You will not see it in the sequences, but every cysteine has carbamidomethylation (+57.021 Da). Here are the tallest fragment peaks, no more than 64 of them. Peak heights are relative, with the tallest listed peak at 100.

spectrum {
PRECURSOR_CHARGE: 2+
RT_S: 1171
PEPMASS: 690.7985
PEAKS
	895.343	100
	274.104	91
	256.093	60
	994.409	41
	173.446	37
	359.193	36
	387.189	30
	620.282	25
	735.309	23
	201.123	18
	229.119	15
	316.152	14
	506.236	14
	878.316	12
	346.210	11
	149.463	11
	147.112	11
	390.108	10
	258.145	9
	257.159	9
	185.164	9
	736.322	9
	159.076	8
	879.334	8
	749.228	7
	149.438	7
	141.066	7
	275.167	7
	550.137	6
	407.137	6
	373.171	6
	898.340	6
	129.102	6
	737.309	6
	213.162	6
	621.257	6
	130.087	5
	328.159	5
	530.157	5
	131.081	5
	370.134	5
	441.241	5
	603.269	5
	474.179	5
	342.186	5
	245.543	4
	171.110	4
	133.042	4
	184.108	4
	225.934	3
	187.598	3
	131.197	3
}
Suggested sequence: ASDLVCDNCAQK
Reliability: high, 99%
Modified residues: only the fixed ones | Calculated mass: 1379.5810 Da | Intensity explained: 77% | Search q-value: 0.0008 | Protein match: Ribosome biogenesis GTPase YqeH (yqeH, D5RCM8) | Position in protein: 221-232 | Precursor neutral mass: 1379.582 Da
Annotation:
  129.102 y1-H2O+
  130.087 y1-NH3+
  131.081 a2+
  133.042 imm C(cam)
  141.066 b2-H2O+
  147.112 y1+
  159.076 b2+
  201.123 DL-CO internal
  229.119 DL internal
  256.093 b3-H2O+
  257.159 y2-H2O+
  258.145 y2-NH3+
  274.104 b3+
  275.167 y2+
  316.152 SDL internal
  346.210 y3+
  359.193 a4+
  387.189 b4+
  390.108 CDN internal
  474.179 NCAQ internal
  506.236 y4+
  550.137 CDNC internal
  620.282 y5+
  735.309 y6+
  878.316 y7-NH3+
  895.343 y7+
  994.409 y8+

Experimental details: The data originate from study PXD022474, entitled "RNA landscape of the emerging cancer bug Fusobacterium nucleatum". The sample under study is from Fusobacterium nucleatum subsp. nucleatum ATCC 23726. The sample was digested using trypsin. The fragmentation method was HCD, and the measurements were made on Orbitrap Fusion.